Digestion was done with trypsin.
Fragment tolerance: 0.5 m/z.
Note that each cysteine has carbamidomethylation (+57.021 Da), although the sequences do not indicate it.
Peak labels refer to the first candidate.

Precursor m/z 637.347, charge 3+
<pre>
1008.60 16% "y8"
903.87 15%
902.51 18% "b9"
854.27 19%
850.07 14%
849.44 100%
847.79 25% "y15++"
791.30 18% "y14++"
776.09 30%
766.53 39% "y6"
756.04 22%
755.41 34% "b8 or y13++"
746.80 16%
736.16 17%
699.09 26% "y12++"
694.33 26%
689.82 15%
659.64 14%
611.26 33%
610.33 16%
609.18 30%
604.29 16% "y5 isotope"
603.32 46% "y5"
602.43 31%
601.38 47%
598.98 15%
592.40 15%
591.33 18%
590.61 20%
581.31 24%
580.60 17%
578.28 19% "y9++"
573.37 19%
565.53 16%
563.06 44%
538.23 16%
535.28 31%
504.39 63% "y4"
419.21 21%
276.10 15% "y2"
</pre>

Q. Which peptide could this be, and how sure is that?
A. DTLALGALFLEYVDLTR (confidence 99%)